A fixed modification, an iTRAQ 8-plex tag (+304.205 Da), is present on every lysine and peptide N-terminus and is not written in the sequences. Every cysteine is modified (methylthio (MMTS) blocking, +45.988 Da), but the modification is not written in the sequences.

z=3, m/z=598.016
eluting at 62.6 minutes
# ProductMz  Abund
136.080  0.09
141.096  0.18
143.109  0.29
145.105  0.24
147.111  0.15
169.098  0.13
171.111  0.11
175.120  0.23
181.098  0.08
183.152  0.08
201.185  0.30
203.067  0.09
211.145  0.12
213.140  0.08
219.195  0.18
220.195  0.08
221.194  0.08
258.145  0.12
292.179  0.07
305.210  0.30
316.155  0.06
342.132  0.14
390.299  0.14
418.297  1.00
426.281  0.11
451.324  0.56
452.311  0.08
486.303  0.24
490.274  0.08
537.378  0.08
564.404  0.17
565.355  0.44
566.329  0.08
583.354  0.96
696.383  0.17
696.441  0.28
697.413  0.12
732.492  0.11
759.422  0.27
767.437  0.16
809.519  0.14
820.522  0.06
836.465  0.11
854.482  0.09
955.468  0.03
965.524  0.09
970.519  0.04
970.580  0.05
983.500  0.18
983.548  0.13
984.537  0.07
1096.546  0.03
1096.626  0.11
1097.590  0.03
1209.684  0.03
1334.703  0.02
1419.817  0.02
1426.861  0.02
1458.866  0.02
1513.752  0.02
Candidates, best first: {"IFMASEILPPTLR": 0.99}
Modifications: only the fixed ones; Theoretical neutral mass: 1791.0271 Da; Share of listed intensity explained: 51%; Bonds covered: 10 of 12; Protein's organism: Homo sapiens; Observed mass: 1791.026 Da; Residues whose order the peaks leave open: P10-L12
Peak identities:
- 175.120: y1
- 486.303: y4
- 583.354: y5
- 292.179: y5 2+
- 696.441: y6
- 809.519: y7
- 1096.626: y10
- 418.297: b1
- 565.355: b2
- 767.437: b4
- 854.482: b5
- 983.500: b6
- 1209.684: b8
- 566.329: y5-NH3
- 836.465: b5-H2O
- 965.524: b6-H2O
- 390.299: a1
- 537.378: a2
- 211.145: int(LP)
- 305.210: cleaved tag

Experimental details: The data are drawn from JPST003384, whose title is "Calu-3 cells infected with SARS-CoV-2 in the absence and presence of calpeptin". Sample from Homo sapiens. The study examines how the proteome of the human lung adenocarcinoma cell line Calu-3 changes on SARS-CoV-2 infection. Infection was done with and without calpeptin, a cysteine protease inhibitor that acts on the viral protease Mpro and on host cathepsin L and calpain. Each sample was fractionated, apparently by cation exchange, and the fractions were analysed by LC-MS/MS. Cell lysate proteins digested and fractionated (apparently cation exchange, CEX fractions); 85 min LC gradient on a TripleTOF 5600. Conditions of this sample: strain: Calu-3; material: cells. Proteins were cut into peptides with trypsin. Instrument for these spectra: TripleTOF 5600.